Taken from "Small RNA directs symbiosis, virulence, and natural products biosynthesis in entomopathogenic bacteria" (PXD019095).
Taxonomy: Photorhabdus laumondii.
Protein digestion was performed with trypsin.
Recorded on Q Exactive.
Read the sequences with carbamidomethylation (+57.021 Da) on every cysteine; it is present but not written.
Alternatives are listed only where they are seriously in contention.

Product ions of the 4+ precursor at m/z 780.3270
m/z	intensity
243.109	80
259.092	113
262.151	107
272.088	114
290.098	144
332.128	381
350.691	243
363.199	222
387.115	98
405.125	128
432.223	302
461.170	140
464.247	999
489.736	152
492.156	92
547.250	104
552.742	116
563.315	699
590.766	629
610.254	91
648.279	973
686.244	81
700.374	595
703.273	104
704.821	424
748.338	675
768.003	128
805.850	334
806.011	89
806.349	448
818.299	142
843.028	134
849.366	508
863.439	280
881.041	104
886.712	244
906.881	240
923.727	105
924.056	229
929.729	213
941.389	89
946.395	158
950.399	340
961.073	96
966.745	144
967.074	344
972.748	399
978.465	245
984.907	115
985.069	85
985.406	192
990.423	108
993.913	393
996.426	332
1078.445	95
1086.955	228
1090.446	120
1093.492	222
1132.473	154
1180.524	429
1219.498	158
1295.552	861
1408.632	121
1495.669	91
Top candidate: MAEENQDKWSSDSDSIDSDDYHVTTSR
Assignment confidence: confident, 99%
Modified residues: none
Monoisotopic mass: 3117.2741 Da
Explained intensity: 88%
Bond coverage: 24 of 26
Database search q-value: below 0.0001
Source protein: Translation initiation factor IF-2 (infB, Q7MYY7)
Organism: Photorhabdus laumondii
Observed mass: 3117.279 Da
Peak identities:
ion	m/z
y4	464.25
y11^2	648.28
y11	1295.55
y5	563.32
y13^2	748.34
y10^2	590.77
y6	700.37
y15^2	849.37
y14^2 iso1	806.35
y10	1180.52
y12^2	704.82
y25^3	972.75
y18^2	993.91
b3	332.13
y17^2	950.40
y14^2	805.85
y26^3	996.43
y7^2	432.22
y7	863.44
y8	978.47
y23^3	886.71
y6^2	350.69
y16^2	906.88
y19^2	1086.96
y3	363.20
y9	1093.49
y24^3	929.73
y18-NH3^2	985.41
b10	1219.50
b8	946.40
b9	1132.47
y8^2	489.74
internal SSD	290.10
b7	818.30
b4	461.17
internal SDSD	405.13
y12	1408.63
y18-H2O^2	984.91
internal SSD-H2O	272.09
internal EE	259.09
y2	262.15
b6	703.27
y9^2	547.25
y19-NH3^2	1078.45
b10^2	610.25
y13	1495.67
y21^3	806.01
y17-H2O^2	941.39
b6-NH3	686.24
internal NQ	243.11